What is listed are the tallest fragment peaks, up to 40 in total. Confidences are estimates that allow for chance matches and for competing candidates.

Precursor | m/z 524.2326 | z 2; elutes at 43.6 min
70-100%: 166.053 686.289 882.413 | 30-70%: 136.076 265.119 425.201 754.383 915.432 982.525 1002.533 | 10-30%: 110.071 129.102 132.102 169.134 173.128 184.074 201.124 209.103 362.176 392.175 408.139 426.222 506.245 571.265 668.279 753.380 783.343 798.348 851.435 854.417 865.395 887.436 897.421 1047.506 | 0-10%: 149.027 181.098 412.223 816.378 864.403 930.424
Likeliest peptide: HATFNDPVM[+15.9949]
P(correct): 0.99
PTMs: oxidation on M9
Precursor mass error: +1.4 ppm
Cleavages seen: 5 of 8
Protein: Zinc finger protein 346 (ZNF346, Q9UL40)
Marked peaks:
y(1): 166.053
y(2): 265.119
y(3): 362.176
b(2): 209.103
b(5): 571.265
b(6): 686.289
b(7): 783.343
b(7)²⁺: 392.175
b(8): 882.413
y(2)-CH4SO: 201.124
b(6)-H2O: 668.279
b(8)-H2O: 864.403
a(8): 854.417
immonium H: 110.071

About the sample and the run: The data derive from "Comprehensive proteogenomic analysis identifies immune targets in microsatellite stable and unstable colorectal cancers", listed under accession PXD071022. The sample was sourced from Homo sapiens. The sample: material: primary tumor tissue (rectum); clinical group: rectum adenocarcinoma; extract: HLA class I peptides (W6/32 immunoprecipitation). Digestion protocol: none (no protease). Acquired on Orbitrap Ascend.